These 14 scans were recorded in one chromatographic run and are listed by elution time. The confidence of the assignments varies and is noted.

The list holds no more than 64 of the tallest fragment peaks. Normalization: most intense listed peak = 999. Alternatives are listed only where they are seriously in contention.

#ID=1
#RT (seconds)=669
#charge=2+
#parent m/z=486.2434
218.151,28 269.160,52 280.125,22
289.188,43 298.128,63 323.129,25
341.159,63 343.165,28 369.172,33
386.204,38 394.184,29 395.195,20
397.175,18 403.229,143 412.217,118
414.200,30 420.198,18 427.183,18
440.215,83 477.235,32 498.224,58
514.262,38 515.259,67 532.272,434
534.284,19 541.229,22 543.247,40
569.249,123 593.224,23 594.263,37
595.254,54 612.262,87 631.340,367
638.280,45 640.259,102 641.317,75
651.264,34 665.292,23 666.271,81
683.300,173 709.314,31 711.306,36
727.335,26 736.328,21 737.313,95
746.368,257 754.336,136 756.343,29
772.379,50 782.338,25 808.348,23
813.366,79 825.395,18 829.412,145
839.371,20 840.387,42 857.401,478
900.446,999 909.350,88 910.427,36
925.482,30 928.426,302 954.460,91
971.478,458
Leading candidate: AAT[-18.0106]DVENAAK
Reliability: highly likely
Other possibilities: none in contention
Monoisotopic mass: 970.4720 Da
Interpreted peaks: 218.15 y2; 289.19 y3; 386.20 y4-NH3; 403.23 y4; 412.22 a5; 414.20 int VENA; 427.18 int T[-18.0106]DVE; 440.22 b5; 477.24 precursor-H2O²⁺; 514.26 y5-H2O; 532.27 y5; 569.25 b6; 631.34 y6; 665.29 b7-H2O; 666.27 b7-NH3; 683.30 b7; 736.33 b8-H2O; 737.31 b8-NH3; 746.37 y7; 754.34 b8; 808.35 b9-NH3; 829.41 y8; 900.45 y9; 971.48 precursor

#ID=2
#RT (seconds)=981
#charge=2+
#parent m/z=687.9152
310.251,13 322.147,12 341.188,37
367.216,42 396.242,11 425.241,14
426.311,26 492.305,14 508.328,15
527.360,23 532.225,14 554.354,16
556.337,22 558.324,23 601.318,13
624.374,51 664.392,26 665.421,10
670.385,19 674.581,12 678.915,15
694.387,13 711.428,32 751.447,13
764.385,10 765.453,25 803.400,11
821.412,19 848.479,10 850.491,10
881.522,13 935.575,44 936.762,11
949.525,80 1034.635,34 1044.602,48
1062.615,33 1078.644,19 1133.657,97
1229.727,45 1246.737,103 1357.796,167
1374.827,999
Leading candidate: KLALTHSALVH[+57.0215]K
Reliability: more likely than not
Other possibilities: none in contention
Interpreted peaks: 341.19 y2; 367.22 b7-H2O²⁺; 426.31 b4; 527.36 b5; 558.32 y10-H2O²⁺; 624.37 y5; 678.92 precursor-H2O²⁺; 694.39 y6-NH3; 711.43 y6; 751.45 b7; 848.48 y7; 935.58 b9; 949.53 y8; 1034.64 b10; 1044.60 y9-H2O; 1062.62 y9; 1133.66 y10; 1229.73 y11-NH3; 1246.74 y11; 1374.83 precursor

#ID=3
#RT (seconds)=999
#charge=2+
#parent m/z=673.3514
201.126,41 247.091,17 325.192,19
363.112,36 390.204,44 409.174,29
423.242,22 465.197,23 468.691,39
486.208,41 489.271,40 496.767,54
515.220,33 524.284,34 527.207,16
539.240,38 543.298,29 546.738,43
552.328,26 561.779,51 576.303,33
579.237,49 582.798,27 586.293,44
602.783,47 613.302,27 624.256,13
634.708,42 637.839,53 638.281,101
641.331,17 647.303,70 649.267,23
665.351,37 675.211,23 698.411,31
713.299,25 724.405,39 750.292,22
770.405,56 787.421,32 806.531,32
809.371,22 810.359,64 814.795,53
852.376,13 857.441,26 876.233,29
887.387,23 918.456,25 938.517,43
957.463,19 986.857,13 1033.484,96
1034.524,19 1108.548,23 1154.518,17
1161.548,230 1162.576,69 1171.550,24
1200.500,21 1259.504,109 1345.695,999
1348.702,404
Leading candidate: ALKDNN[+0.9840]ISVNEK
Reliability: about even
Other possibilities: ALKDN[+0.9840]NISVNEK (less likely)
The site of the modification is ambiguous.
Interpreted peaks (first sequence): 390.20 y3; 489.27 y4; 524.28 b5-H2O; 576.30 y5; 637.84 y11²⁺; 770.41 b7; 857.44 b8; 918.46 y8; 1033.48 y9

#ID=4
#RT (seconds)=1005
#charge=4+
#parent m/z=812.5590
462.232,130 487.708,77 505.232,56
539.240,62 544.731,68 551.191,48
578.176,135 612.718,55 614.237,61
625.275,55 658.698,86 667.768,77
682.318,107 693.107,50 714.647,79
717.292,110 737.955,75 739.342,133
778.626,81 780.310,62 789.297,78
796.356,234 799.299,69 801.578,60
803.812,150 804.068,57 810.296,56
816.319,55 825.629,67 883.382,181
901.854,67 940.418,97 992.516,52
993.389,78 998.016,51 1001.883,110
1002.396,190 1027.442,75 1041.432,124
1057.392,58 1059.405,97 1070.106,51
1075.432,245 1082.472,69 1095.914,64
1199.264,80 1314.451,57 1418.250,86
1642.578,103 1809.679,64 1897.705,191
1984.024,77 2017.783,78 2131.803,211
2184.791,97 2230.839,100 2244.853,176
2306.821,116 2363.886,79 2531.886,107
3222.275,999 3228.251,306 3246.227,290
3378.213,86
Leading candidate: GGSGGSHGGGSGFGGESGGSYGGGEEASGSGGGYGGGSGK + an aluminium ion in place of three protons (+23.958 Da) (site open)
Reliability: about even
Other possibilities: none in contention
Interpreted peaks: 462.23 y6; 614.24 b16-H2O²⁺; 682.32 y8; 739.34 y9; 780.31 b11-H2O; 796.36 y10; 883.38 y11; 940.42 y12; 993.39 y24-NH3²⁺; 1001.88 y24²⁺; 1002.40 b13; 1027.44 y13; 1041.43 b14-H2O; 1057.39 y25-H2O²⁺; 1059.41 b14; 1897.71 y23-H2O; 2131.80 y25

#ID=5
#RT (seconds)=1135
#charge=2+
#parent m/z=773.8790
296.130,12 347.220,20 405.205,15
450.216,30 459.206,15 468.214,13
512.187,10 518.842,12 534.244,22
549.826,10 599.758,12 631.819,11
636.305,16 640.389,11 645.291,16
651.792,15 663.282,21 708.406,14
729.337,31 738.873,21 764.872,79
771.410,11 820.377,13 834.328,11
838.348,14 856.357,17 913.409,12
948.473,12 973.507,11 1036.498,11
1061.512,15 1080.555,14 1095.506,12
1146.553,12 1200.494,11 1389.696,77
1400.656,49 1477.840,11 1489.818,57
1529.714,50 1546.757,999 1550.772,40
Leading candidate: ASHTAIFREEEEK
Reliability: highly likely
Other possibilities: none in contention
Monoisotopic mass: 1545.7423 Da; Peptide ends: one end was not made by the enzyme
Interpreted peaks: 296.13 b3; 405.21 y3; 450.22 b5-H2O; 468.21 b5; 534.24 y4; 636.31 b11²⁺; 663.28 y5; 764.87 precursor-H2O²⁺; 1061.51 y8-H2O; 1400.66 b12; 1546.76 precursor

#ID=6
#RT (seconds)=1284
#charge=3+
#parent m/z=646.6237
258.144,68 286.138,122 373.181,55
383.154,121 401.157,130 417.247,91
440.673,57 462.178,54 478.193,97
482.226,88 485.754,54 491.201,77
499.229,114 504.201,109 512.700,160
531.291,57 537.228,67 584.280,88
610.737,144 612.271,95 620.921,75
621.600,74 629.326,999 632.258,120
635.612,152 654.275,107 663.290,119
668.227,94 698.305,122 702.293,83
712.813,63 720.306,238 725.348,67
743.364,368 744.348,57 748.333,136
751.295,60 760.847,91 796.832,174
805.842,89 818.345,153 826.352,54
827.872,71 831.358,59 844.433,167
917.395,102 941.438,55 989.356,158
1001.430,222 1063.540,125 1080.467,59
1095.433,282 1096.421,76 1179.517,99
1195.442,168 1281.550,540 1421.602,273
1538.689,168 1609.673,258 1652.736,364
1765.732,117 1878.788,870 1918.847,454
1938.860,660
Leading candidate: DGLDVNSNNAATNPNGVNK + an aluminium ion in place of three protons (+23.958 Da) (site open)
Reliability: about even
Other possibilities: none in contention
Interpreted peaks: 258.14 a3; 286.14 b3; 417.25 y4; 531.29 y5; 1095.43 b11; 1652.74 y16

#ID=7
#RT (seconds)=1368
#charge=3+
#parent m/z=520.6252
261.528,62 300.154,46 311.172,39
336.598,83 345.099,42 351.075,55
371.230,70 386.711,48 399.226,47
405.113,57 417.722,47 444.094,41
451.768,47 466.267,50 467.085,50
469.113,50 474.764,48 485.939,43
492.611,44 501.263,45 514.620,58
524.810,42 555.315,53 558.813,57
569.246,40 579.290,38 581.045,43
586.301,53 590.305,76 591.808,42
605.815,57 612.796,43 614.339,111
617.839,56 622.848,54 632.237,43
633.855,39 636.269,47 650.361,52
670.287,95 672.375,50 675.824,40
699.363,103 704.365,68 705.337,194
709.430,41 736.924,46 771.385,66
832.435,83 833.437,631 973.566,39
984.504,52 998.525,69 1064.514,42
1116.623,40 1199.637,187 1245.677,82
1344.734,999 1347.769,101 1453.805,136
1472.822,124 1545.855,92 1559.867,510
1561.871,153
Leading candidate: SKVEGLIKDNN[+0.9840]LTK
Reliability: about even
Other possibilities: SKVEGLIKDN[+0.9840]NLTK (about even)
The site of the modification is ambiguous.
Interpreted peaks (first sequence): 300.15 int EGL; 501.26 b5; 514.62 precursor-H2O³⁺; 558.81 y10²⁺; 590.31 y5; 591.81 b11-NH3²⁺; 614.34 b6; 705.34 y6; 709.43 b7-H2O; 736.92 y13²⁺; 833.44 y7; 1116.62 y10; 1199.64 b11; 1245.68 y11; 1344.73 y12; 1472.82 y13; 1559.87 precursor

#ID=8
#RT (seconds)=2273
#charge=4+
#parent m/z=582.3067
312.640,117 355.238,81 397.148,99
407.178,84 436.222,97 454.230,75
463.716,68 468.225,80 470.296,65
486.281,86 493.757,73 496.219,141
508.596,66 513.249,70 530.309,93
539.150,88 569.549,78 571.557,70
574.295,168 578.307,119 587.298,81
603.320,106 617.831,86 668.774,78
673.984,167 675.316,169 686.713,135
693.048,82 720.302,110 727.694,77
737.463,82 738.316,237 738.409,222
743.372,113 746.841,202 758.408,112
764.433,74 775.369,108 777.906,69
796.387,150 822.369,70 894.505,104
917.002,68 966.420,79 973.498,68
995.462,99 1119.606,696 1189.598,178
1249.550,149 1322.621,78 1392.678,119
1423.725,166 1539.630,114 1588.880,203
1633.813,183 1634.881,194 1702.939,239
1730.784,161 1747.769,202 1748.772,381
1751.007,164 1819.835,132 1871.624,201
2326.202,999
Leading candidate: HN[+0.9840]GSVQNIDKIPQDLKDLYK
Reliability: highly likely
Other possibilities: none in contention
Monoisotopic mass: 2325.1965 Da
Interpreted peaks: 312.64 b6²⁺; 397.15 b4; 454.23 int IPQD; 470.30 int IDKI; 496.22 b5; 530.31 y13³⁺; 720.30 b7-H2O; 738.32 b7; 738.41 y12²⁺; 894.51 y7; 966.42 b9; 1119.61 y9; 1189.60 b11-H2O; 1588.88 y13; 1702.94 y14; 2326.20 precursor

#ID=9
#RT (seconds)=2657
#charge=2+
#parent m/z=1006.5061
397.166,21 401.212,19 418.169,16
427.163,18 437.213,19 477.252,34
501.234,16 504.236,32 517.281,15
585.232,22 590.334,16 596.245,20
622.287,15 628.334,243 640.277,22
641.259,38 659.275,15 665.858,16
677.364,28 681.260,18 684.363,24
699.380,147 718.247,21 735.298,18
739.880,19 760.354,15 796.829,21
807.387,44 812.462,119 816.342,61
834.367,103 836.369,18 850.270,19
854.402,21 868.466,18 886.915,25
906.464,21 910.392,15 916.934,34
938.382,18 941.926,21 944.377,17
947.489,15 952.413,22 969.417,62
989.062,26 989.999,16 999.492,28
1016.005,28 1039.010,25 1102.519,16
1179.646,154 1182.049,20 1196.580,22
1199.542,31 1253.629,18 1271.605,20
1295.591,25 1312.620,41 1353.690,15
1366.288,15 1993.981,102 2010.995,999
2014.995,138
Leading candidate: GVDTNGNPVDMVIAPENLR at M+1
Reliability: highly likely
Other possibilities: none in contention
Monoisotopic mass: 2009.9840 Da
Interpreted peaks: 628.33 y5; 641.26 b7-NH3; 677.36 y12²⁺; 699.38 y6; 812.46 y7; 854.40 b9; 969.42 b10; 1199.54 b12; 1295.59 b13-NH3; 1312.62 b13; 2011.00 precursor

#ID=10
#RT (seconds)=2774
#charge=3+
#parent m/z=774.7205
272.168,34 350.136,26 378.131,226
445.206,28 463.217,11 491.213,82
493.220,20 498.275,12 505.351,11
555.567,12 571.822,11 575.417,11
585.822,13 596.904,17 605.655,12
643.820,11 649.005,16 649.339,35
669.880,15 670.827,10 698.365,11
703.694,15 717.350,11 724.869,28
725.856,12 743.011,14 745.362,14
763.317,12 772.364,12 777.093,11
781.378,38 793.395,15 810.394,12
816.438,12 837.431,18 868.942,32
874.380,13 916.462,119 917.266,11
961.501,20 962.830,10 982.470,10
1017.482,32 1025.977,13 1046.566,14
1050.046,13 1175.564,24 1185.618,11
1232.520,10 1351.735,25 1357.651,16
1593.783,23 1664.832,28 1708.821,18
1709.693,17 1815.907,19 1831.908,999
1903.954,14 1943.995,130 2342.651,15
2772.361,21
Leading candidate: DDFLPANTFVNK[+57.0215]MNALSDPR
Reliability: less likely
Other possibilities: DDFLPANTFVNKM[+57.0215]NALSDPR (less likely)
The site of the modification is ambiguous.
Interpreted peaks (first sequence): 272.17 y2; 350.14 a3; 378.13 b3; 463.22 a4; 491.21 b4; 649.01 y17³⁺; 649.34 y17³⁺ iso1; 724.87 y12²⁺; 874.38 b8; 916.46 y16²⁺; 1017.48 b18-NH3²⁺; 1025.98 b18²⁺; 1831.91 y16

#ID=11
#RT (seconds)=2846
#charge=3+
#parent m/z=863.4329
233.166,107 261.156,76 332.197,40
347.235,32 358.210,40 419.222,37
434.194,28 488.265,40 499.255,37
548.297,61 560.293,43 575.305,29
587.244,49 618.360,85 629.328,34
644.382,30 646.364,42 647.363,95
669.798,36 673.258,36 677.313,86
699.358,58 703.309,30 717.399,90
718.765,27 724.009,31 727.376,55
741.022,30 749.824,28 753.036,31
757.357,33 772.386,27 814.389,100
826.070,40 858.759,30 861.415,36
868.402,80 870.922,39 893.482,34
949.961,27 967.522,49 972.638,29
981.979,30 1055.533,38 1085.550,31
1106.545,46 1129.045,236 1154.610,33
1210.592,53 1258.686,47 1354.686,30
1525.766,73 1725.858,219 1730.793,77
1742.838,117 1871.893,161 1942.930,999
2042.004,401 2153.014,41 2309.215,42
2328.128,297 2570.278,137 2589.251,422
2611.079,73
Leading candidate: LFASQVAMDTAVEAVQIHGGN[-17.0265]GYVK
Reliability: more likely than not
Other possibilities: none in contention
Interpreted peaks: 233.17 a2; 261.16 b2; 332.20 b3; 419.22 b4; 618.36 a6; 629.33 b6-NH3; 646.36 b6; 677.31 y7; 717.40 b7; 727.38 y14²⁺; 753.04 y22³⁺; 814.39 y8; 870.92 y17²⁺; 1055.53 y10; 1085.55 y21²⁺; 1129.05 y22²⁺; 1154.61 y11; 1354.69 y13; 1871.89 y18; 1942.93 y19; 2042.00 y20; 2153.01 y21-NH3; 2328.13 y23

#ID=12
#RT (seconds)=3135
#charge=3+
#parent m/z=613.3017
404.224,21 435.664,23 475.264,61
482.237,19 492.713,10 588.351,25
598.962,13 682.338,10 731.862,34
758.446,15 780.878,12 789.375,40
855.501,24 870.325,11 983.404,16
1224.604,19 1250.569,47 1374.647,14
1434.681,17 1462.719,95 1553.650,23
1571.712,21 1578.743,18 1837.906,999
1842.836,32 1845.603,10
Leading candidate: FLDPTEEIPGLIAAGTR with a calcium ion in place of two protons (+37.947 Da); the site is not settled
Reliability: highly likely
Other possibilities: none in contention
Interpreted peaks: 404.22 y4; 475.26 y5; 588.35 y6; 731.86 y14²⁺; 758.45 y8; 789.38 y15²⁺; 855.50 y9; 870.33 b7; 983.40 b8; 1250.57 b11; 1434.68 b13; 1462.72 y14; 1837.91 precursor

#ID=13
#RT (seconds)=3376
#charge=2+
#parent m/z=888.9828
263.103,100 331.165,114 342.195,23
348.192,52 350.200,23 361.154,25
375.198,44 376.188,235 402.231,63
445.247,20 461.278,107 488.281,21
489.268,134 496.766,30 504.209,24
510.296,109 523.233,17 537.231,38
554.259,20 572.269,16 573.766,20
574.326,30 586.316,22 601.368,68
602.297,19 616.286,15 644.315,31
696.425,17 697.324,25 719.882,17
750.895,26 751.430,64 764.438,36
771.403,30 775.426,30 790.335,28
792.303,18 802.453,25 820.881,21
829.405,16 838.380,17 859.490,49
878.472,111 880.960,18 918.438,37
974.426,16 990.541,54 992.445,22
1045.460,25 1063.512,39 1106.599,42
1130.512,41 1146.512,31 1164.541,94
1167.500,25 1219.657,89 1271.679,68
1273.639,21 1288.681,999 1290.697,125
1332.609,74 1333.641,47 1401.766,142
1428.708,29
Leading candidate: N[+0.9840]FLIPQGFATLATPSAK
Reliability: highly likely
Other possibilities: none in contention
Monoisotopic mass: 1775.9458 Da
Interpreted peaks: 263.10 b2; 348.19 a3; 376.19 b3; 402.23 y4; 461.28 a4; 489.27 b4; 574.33 y6; 586.32 b5; 771.40 b7; 859.49 y9; 1271.68 y13-NH3; 1288.68 y13; 1401.77 y14

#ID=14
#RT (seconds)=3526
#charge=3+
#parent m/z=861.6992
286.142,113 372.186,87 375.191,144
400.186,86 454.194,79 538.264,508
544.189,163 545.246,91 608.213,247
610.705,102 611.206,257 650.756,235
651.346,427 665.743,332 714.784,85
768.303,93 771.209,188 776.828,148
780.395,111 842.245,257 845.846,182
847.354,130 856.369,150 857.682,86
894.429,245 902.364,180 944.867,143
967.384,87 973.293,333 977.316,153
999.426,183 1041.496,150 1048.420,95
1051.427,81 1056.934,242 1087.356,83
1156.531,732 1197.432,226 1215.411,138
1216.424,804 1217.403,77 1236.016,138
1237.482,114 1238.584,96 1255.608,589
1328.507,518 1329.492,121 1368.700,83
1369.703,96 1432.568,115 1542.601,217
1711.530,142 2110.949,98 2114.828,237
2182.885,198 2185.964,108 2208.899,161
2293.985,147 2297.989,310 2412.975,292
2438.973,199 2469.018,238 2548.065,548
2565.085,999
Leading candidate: LGDNADM[+15.9949]AMIELVDFNELYNGGK plus a calcium ion in place of two protons (+37.947 Da), site not determined
Reliability: about even
Other possibilities: LGDNADMAM[+15.9949]IELVDFNELYNGGK with a calcium ion in place of two protons (+37.947 Da) (unlocalised) (less likely)
The site of the modification is ambiguous.
Interpreted peaks (first sequence): 286.14 b3; 372.19 a4; 400.19 b4; 454.19 b5-NH3; 538.26 y5; 651.35 y6; 780.40 y7; 894.43 y8; 999.43 y17²⁺; 1041.50 y9; 1048.42 y18-NH3²⁺; 1056.93 y18²⁺; 1156.53 y10; 1197.43 b11-H2O; 1215.41 b11; 1238.58 y11-NH3; 1255.61 y11; 1328.51 b12; 1368.70 y12; 1369.70 y12 iso1; 1542.60 b14; 2208.90 b19; 2297.99 y20; 2412.98 y21

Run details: The specimen is from Flavobacterium johnsoniae. Protease used: trypsin. What were the spectra measured on? timsTOF Pro.